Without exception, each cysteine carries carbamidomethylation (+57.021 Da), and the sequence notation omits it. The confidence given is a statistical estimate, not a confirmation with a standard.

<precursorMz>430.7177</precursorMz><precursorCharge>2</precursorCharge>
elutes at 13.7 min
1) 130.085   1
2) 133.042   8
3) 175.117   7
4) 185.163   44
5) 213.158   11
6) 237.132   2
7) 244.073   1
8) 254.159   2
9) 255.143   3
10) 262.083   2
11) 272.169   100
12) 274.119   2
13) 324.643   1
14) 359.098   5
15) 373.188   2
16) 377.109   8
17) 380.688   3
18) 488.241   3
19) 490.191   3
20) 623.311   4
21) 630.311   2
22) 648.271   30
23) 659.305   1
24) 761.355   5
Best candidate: VICTDPR - confident, 99%
Mods: only the fixed ones | Calculated monoisotopic mass: 859.4222 Da | Precursor error: -1.6 ppm
Identified fragments:
imm C(cam): 133.042
y1: 175.117
a2: 185.163
b2: 213.158
internal CT-H2O: 244.073
y2-H2O: 254.159
y2-NH3: 255.143
internal CT: 262.083
y2: 272.169
internal IC: 274.119
y5++: 324.643
internal CTD-H2O: 359.098
b3: 373.188
internal CTD: 377.109
y4: 488.241
internal ICTD: 490.191
y5: 648.271
y6: 761.355

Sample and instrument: Protein digestion was performed with trypsin. How were the spectra acquired? On Orbitrap Exploris 480, using HCD.